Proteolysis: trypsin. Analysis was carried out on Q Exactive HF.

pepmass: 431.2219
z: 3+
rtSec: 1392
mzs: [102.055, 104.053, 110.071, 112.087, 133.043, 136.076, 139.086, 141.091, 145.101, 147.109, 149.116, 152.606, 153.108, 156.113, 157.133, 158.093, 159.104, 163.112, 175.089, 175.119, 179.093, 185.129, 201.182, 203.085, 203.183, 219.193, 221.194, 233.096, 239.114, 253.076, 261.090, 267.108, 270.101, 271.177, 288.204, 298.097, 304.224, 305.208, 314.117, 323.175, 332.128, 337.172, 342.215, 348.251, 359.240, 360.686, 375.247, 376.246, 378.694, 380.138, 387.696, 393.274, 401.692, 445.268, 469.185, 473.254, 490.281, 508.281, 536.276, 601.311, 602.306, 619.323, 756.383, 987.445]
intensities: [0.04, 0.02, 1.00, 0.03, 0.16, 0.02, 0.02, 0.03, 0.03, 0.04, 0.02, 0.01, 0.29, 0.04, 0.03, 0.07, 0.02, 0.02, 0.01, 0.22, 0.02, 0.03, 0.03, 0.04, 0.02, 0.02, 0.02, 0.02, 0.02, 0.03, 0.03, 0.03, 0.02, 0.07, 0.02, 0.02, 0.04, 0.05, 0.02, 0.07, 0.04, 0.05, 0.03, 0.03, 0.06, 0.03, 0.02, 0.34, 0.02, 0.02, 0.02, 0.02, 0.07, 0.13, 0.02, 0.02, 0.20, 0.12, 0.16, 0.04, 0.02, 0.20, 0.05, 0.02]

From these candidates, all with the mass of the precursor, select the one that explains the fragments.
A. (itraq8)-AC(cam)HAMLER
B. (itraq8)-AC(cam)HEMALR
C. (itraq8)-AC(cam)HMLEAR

B
Matched b and y ions by option: 7 for A, 11 for B and 7 for C.

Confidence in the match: 0.99
Peak annotations:
102.055  imm E
104.053  imm M
110.071  imm H
112.087  imm R-NH3
133.043  imm C(cam)
157.133  AL-CO internal
158.093  y1-NH3
175.089  MA-CO internal
175.119  y1
185.129  AL internal
203.085  MA internal
233.096  EM-CO internal
239.114  HE-CO internal
261.090  EM internal
267.108  HE internal
270.101  C(cam)H-CO internal
271.177  y2-NH3
288.204  y2
298.097  C(cam)H internal
314.117  EMA-H2O internal
332.128  EMA internal
337.172  b3^2
342.215  y3-NH3
348.251  a1
359.240  y3
376.246  b1
378.694  y6^2
401.692  b4^2
469.185  HEMA internal
473.254  y4-NH3
490.281  y4
508.281  a2
536.276  b2
601.311  y5-H2O
619.323  y5
756.383  y6